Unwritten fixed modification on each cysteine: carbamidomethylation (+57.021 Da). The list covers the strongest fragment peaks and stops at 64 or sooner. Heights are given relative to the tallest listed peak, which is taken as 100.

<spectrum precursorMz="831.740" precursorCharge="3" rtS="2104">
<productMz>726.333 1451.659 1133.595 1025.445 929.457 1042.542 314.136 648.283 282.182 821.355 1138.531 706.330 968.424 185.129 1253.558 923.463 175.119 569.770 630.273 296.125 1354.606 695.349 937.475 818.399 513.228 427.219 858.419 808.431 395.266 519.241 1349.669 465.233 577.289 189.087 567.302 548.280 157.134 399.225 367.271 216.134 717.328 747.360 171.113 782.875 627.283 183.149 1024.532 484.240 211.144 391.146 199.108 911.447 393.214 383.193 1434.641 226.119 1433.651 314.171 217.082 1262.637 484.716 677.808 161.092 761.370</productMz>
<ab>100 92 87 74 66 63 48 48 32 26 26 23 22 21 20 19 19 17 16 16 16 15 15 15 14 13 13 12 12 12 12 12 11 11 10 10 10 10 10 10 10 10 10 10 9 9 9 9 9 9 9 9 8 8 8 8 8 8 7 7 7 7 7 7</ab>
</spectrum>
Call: TSDSKEPIAIPTDLGFDENCKR 99%
Chemical formula: C105H169N29O39S | Theoretical neutral mass: 2492.1853 Da | Share of listed intensity explained: 81% | Bond coverage: 16 of 21 | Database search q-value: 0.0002 | Measured neutral mass: 2492.198 Da
Assigned peaks: 157.134 int. IA-CO, 161.092 a2, 171.113 int. LG, 175.119 y1, 183.149 int. PI-CO, 185.129 int. IA, 189.087 b2, 199.108 int. PT, 211.144 int. PI, 216.134 int. SK, 217.082 int. TD, 282.182 int. PIA, 296.125 int. PTD-H2O, 314.136 int. PTD, 391.146 b4, 395.266 int. PIAI, 427.219 int. IPTD, 465.233 b9++, 484.240 int. PTDLG, 484.716 y7++, 513.228 y8++, 519.241 b5, 569.770 y9++, 577.289 y4, 627.283 y10++, 630.273 b6-H2O, 648.283 b6, 677.808 y11++, 706.330 y5, 717.328 y12-H2O++, 726.333 y12++, 782.875 y13++, 818.399 y14++, 821.355 y6, 858.419 b8, 911.447 b9-H2O, 923.463 y16++, 929.457 b9, 968.424 y7, 1024.532 b10-H2O, 1025.445 y8, 1042.542 b10, 1138.531 y9, 1253.558 y10, 1354.606 y11, 1433.651 y12-H2O, 1434.641 y12-NH3, 1451.659 y12

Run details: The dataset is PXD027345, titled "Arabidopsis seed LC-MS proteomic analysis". Sampled organism(s): Arabidopsis thaliana. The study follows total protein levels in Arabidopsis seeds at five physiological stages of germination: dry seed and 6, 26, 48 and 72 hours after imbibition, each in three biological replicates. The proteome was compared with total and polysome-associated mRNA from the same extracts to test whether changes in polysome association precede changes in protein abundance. Sample details: strain: Columbia-0; material: germinating seeds; genotype: wild type; extract: total protein, chloroform/methanol precipitation, tryptic digest. Enzyme: trypsin. Instrument: Q Exactive HF, HCD.